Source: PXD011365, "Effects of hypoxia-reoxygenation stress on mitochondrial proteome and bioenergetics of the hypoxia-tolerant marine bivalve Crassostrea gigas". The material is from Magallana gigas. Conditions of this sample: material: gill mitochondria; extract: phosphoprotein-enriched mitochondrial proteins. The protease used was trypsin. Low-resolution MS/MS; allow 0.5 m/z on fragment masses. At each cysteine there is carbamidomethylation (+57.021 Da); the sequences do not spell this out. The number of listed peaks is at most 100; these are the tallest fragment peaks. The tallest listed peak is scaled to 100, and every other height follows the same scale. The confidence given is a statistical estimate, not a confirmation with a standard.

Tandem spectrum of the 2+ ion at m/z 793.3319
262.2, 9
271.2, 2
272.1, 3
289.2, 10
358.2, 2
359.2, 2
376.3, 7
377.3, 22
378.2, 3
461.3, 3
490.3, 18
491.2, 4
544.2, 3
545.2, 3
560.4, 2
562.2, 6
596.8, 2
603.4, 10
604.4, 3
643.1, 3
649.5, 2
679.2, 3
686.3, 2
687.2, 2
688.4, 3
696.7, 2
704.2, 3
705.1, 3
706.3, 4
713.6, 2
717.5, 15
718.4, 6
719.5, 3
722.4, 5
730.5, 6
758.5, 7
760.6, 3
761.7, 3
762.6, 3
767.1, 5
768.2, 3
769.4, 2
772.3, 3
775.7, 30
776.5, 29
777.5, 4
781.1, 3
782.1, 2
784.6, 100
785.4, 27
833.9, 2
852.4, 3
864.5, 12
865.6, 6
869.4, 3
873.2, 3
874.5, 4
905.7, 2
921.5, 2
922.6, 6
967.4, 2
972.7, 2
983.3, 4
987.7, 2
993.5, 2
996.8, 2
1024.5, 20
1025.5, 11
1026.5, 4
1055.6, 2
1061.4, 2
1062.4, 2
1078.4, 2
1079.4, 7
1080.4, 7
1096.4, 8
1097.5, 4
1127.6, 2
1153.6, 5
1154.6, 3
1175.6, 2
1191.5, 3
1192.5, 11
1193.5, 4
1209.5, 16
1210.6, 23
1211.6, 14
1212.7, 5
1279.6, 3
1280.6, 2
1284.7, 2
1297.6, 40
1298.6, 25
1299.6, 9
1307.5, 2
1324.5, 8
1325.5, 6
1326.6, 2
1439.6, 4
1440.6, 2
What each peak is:
262.2 y2
271.2 b2-H2O
272.1 b2-NH3
289.2 b2
358.2 b3-H2O
376.3 b3
377.3 y3
378.2 y3 isotope
490.3 y4
491.2 y4 isotope
544.2 b5-H2O
545.2 b5-NH3
562.2 b5
603.4 y5
604.4 y5 isotope
704.2 b6-H2O
717.5 y6
718.4 y6 isotope
722.4 b6
784.6 precursor-H2O++
852.4 b7-NH3
864.5 y7
865.6 y7 isotope
869.4 b7
1024.5 y8
1025.5 y8 isotope
1078.4 b9-H2O
1079.4 b9-NH3
1096.4 b9
1097.5 b9 isotope
1153.6 y9
1154.6 y9 isotope
1191.5 b10-H2O
1192.5 b10-NH3 or y10-H2O
1209.5 b10
1210.6 y10
1211.6 y10 isotope
1279.6 y11-H2O
1297.6 y11
1298.6 y11 isotope
1307.5 b11-NH3
1324.5 b11
1325.5 b11 isotope
1439.6 b12
1440.6 b12 isotope
Shortlist:
1. CQSGECFNLIDDK, probability 99%
PTMs: only the fixed ones; Chemical formula: C64H100N18O25S2; Precursor error: -3.5 ppm; Bond coverage: 11 of 12; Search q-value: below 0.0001; Species: Magallana gigas